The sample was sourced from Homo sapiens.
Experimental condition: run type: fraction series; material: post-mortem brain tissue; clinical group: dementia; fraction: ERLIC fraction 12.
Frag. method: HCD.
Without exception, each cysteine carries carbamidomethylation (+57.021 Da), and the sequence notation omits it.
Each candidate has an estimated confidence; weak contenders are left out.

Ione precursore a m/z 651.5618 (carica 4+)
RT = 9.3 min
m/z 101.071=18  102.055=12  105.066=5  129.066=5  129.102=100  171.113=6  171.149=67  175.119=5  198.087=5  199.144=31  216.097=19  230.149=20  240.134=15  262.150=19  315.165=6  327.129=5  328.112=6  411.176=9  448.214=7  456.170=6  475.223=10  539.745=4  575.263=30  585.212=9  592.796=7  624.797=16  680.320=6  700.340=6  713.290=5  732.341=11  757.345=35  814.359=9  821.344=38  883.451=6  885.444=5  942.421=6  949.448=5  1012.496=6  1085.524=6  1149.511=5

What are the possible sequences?
#1 VVTKPDDQEQSQVAEKPM(+15.99)EGESR - near certain

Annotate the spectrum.
m/z 175.119: y_1
m/z 262.150: y_2
m/z 448.214: y_4
m/z 821.344: y_7
m/z 411.176: y_7^2+
m/z 949.448: y_8
m/z 475.223: y_8^2+
m/z 539.745: y_9^2+
m/z 1149.511: y_10
m/z 575.263: y_10^2+
m/z 624.797: y_11^2+
m/z 732.341: y_13^2+
m/z 199.144: b_2
m/z 883.451: b_8
m/z 1012.496: b_9
m/z 216.097: y_4-17^2+
m/z 757.345: y_7-64
m/z 885.444: y_8-64
m/z 1085.524: y_10-64
m/z 592.796: y_11-64^2+
m/z 700.340: y_13-64^2+
m/z 171.149: a_2
m/z 171.113: int. VA
m/z 230.149: int. TK
m/z 315.165: int. SQV
m/z 328.112: int. PDD
m/z 456.170: int. PDDQ
m/z 585.212: int. PDDQE
m/z 101.071: imm(Q)
m/z 102.055: imm(E)